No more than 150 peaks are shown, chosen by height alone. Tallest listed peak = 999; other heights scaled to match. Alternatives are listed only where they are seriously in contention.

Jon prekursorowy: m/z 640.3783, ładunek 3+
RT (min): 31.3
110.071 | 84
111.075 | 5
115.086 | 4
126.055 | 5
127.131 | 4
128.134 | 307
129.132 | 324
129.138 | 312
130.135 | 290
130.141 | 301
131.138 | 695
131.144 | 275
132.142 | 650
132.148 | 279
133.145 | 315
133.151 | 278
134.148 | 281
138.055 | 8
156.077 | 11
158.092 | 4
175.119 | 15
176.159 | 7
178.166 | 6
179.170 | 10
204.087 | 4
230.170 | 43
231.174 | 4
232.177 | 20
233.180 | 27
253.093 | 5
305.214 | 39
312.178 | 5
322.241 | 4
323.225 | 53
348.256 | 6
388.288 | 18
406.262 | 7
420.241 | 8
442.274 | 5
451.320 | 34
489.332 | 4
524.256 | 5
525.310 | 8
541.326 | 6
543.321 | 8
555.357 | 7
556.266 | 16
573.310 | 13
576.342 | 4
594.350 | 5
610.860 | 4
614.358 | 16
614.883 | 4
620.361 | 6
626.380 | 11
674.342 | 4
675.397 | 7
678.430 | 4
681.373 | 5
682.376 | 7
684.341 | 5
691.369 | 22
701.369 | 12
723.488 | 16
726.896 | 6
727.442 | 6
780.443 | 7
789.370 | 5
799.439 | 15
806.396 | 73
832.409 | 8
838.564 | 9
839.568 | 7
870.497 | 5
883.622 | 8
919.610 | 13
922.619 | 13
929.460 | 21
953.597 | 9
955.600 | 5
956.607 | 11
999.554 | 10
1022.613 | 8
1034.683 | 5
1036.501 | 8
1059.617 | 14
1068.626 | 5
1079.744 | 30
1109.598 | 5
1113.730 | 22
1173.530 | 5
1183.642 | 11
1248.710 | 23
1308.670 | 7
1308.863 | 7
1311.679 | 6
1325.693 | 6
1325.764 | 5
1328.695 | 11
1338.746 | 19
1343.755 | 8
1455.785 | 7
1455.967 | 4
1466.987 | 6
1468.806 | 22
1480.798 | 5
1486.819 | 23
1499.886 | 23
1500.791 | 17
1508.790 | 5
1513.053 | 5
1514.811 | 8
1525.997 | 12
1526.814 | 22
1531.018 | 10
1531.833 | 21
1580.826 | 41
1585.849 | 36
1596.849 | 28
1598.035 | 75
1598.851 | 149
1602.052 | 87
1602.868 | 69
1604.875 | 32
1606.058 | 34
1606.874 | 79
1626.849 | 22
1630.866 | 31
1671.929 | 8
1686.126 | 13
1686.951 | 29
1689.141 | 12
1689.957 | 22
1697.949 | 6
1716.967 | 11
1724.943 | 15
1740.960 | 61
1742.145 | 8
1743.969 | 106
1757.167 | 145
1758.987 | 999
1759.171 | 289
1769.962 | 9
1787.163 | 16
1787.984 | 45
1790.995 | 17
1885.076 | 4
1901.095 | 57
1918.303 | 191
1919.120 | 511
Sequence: (+304.21)-DRDDMVK(+304.21)K(+304.21), 0.90
Chemical formula: C64[13C]21H146N16[15N]6O24S
Calculated monoisotopic mass: 1918.1128 Da
Cleavages seen: 6 of 7
Organism: Rattus norvegicus
Measured neutral mass: 1918.113 Da
Residues whose order the peaks leave open: M5-V6
Fragment assignments: 127.131 [reporter], 128.134 [reporter], 129.132 [reporter], 129.138 [reporter], 130.135 [reporter], 130.141 [reporter], 131.138 [reporter], 131.144 [reporter], 132.142 [reporter], 132.148 [reporter], 133.145 [reporter], 133.151 [reporter], 134.148 [reporter], 305.214 [intact tag], 420.241 [b1], 451.320 [y1], 576.342 [b2], 614.883 [y5++], 674.342 [b3-NH3], 691.369 [b3], 789.370 [b4-NH3], 806.396 [b4], 883.622 [y2], 1036.501 [b6], 1113.730 [y4], 1325.764 [y6-H2O], 1468.806 [b7], 1499.886 [y7], 1919.120 [parent]

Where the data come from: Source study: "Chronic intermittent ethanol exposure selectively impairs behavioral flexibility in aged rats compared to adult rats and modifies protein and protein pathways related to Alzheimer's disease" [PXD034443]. The material is from Rattus norvegicus. Conditions of this sample: material: hippocampus; time: aged (70 weeks old at start); tmt mix: ethanol gavage and water gavage rats; fraction: 2. Proteolysis: trypsin. The measurements were made on Q Exactive HF.